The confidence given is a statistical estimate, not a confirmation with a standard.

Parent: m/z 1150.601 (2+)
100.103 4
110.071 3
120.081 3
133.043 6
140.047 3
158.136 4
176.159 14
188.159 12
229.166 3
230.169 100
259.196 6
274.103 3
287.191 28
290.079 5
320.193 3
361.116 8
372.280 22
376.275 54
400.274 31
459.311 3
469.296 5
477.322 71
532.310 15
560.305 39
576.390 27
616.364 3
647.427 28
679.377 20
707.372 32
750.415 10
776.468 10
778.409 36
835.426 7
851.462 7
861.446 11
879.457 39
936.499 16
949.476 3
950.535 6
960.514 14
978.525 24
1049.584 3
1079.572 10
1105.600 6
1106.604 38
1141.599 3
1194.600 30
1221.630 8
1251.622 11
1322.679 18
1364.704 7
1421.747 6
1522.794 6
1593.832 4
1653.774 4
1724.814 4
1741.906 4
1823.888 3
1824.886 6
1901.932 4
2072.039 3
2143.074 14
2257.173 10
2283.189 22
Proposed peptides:
* [TMT6plex]-GLC[Carbamidomethyl]FATVTDGLC[Carbamidomethyl]EAVTK[TMT6plex], firm
Measured neutral mass: 2299.187 Da; Order not shown by the fragments: none
Fragment matches: 376.275 (y1 +K[TMT6plex]), 477.322 (y2 +T), 576.390 (y3 +V), 647.427 (y4 +A), 776.468 (y5 +E), 936.499 (y6 +C[Carbamidomethyl]), 1049.584 (y7 +L), 1106.604 (y8 +G), 1221.630 (y9 +D), 1322.679 (y10 +T), 1421.747 (y11 +V), 1522.794 (y12 +T), 1593.832 (y13 +A), 287.191 (b1 +[TMT6plex]-G), 400.274 (b2 +L), 560.305 (b3 +C[Carbamidomethyl]), 707.372 (b4 +F), 778.409 (b5 +A), 879.457 (b6 +T), 978.525 (b7 +V), 1079.572 (b8 +T), 1194.600 (b9 +D), 1251.622 (b10 +G), 1364.704 (b11 +L), 1653.774 (b13 +C[Carbamidomethyl]E), 1724.814 (b14 +A), 1823.888 (b15 +V), 459.311 (y2-H2O), 861.446 (b6-H2O), 960.514 (b7-H2O), 259.196 (a1), 372.280 (a2), 532.310 (a3), 679.377 (a4), 750.415 (a5), 851.462 (a6), 950.535 (a7), 1141.599 (precursor-H2O++), 274.103 (internal-TDG), 290.079 (internal-C[Carbamidomethyl]E), 361.116 (internal-C[Carbamidomethyl]EA), 120.081 (immonium F), 133.043 (immonium C(cam)), 230.169 (tag ion)

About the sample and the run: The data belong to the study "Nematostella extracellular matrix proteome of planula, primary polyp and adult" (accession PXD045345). The sample was prepared from Nematostella vectensis. Sample conditions: material: decellularized mesoglea (extracellular matrix). Proteins were digested with trypsin. Which instrument? Q Exactive.